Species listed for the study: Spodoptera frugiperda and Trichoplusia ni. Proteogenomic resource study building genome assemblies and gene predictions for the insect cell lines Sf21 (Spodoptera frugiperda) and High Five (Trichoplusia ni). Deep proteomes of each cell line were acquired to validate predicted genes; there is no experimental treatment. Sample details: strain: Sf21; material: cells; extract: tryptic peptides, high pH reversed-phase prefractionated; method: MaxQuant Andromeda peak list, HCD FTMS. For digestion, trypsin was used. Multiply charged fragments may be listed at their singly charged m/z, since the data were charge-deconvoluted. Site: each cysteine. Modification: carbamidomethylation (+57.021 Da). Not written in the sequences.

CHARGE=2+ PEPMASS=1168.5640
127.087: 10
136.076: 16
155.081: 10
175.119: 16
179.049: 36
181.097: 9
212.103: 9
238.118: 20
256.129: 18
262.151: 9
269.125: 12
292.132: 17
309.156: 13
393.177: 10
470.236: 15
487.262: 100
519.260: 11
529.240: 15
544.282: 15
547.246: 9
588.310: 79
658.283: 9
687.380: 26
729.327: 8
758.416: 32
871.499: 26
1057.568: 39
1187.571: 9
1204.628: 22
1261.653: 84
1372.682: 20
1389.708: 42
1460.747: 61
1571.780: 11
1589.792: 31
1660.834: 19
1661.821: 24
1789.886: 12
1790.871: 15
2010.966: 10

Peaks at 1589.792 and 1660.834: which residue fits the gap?
Here the gap is 71.042, a match for alanine (A) with its residue mass of 71.037.

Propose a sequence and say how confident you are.
GPTAGYEAEAQGFGELAVTPQSR
Chance of being right: 99%

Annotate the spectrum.
175.119 = y1; 262.151 = y2; 487.262 = y4; 588.310 = y5; 687.380 = y6; 758.416 = y7; 871.499 = y8; 1057.568 = y10; 1204.628 = y11; 1261.653 = y12; 1389.708 = y13; 1460.747 = y14; 1589.792 = y15; 1660.834 = y16; 1789.886 = y17; 155.081 = b2; 256.129 = b3; 547.246 = b6; 470.236 = y4-NH3; 1372.682 = y13-NH3; 1571.780 = y15-H2O; 238.118 = b3-H2O; 309.156 = b4-H2O; 529.240 = b6-H2O; 658.283 = b7-H2O; 729.327 = b8-H2O; 127.087 = a2; 519.260 = a6; 292.132 = int AGY; 393.177 = int TAGY; 136.076 = Y immonium

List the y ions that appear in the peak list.
y1, y2, y4, y5, y6, y7, y8, y10, y11, y12, y13, y14, y15, y16 and y17.

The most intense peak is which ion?
At m/z 487.262: y4, corresponding to the last 4 residues (PQSR), charge 1+.

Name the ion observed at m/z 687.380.
m/z 687.380 is due to y6, that is, the last 6 residues (VTPQSR), charge 1+.

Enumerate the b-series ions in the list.
b2, b3 and b6.